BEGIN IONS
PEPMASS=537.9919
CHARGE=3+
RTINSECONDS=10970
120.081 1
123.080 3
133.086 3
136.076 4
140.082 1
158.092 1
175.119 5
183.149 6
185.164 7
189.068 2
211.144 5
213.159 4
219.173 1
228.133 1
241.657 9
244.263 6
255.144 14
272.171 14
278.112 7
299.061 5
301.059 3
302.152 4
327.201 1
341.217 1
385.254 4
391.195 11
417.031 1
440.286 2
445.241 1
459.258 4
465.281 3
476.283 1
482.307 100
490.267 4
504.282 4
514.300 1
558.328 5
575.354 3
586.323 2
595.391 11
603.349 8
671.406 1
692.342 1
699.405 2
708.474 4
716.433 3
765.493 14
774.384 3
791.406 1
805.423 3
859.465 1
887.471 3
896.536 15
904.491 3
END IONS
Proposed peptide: VLYNLIMGLLPLPR (almost certain, 99%)
Chemical formula: C77H130N18O17S
Precursor error: -2.7 ppm
Backbone bonds with an ion: 11 of 13
From protein: Bcl-2-binding component 3, isoforms 1/2 (BBC3, Q9BXH1)
Position in protein: 170-183
Species: Homo sapiens
Residues the ladder does not order: V1-L2, Y3-N4
Labelled peaks: 136.076 (Y immonium), 158.092 (y1-NH3+), 175.119 (y1+), 183.149 (LP-CO internal), 185.164 (a2+), 189.068 (MG internal), 211.144 (LP internal), 213.159 (b2+), 228.133 (NL internal), 241.657 (y4++), 255.144 (y2-NH3+), 272.171 (y2+), 278.112 (YN internal), 302.152 (IMG internal), 341.217 (NLI internal), 385.254 (y3+), 391.195 (LYN internal), 465.281 (y4-NH3+), 482.307 (y4+), 490.267 (b4+), 504.282 (LYNL internal), 575.354 (a5+), 586.323 (b5-NH3+), 595.391 (y5+), 603.349 (b5+), 699.405 (b6-NH3+), 708.474 (y6+), 716.433 (b6+), 765.493 (y7+), 887.471 (b8-NH3+), 896.536 (y8+), 904.491 (b8+)

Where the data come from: Sample species: Homo sapiens. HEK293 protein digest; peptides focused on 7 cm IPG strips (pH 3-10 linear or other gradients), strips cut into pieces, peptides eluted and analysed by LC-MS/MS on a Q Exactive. Proteolysis: trypsin. For these spectra the fragmentation method was HCD.